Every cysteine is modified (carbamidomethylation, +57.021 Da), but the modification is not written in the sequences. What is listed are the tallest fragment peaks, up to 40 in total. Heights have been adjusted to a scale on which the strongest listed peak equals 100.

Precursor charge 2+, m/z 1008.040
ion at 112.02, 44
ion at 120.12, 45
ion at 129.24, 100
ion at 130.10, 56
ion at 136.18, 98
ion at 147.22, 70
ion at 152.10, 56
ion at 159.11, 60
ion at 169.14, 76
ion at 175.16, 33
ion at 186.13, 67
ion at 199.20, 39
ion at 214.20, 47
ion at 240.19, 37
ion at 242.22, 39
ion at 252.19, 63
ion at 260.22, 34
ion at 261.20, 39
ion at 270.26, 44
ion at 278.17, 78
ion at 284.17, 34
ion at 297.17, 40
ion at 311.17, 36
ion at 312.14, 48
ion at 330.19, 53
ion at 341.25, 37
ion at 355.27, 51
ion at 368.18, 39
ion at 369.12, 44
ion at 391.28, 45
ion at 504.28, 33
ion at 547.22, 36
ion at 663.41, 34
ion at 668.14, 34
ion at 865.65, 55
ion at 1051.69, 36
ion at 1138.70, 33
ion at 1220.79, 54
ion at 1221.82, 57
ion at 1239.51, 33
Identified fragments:
129.24 y1-H2O
147.22 y1
159.11 Imm-W
186.13 a2
214.20 b2
260.22 y2-H2O
278.17 y2
368.18 b4-H2O
391.28 y3
663.41 y6
865.65 b8
1051.69 b9
1138.70 b10
Peptide call: NVGDRPLLWSTLGQSLMK (near certain, 99%)
Molecular formula: C89H147N25O26S
Matched intensity: 36%
Cleavages seen: 8 of 17
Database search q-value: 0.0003
From protein: Protein HemY (hemY, P0ACB9)

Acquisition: Species sampled: Escherichia coli. Overnight Mueller-Hinton II broth cultures pelleted; lysis in deoxycholate buffer with heat and sonication, reduction, alkylation, acetone precipitation, trypsin digestion; nano-LC C18 90-min gradient, Orbitrap Fusion Lumos DDA, HCD with ion trap MS/MS. Sample details: material: cell pellet; medium: Mueller-Hinton II broth; time: overnight culture. Enzyme: trypsin. The spectra come from Orbitrap Fusion Lumos, and fragmentation was by HCD. The fragment scans are low resolution (about ±0.5 m/z).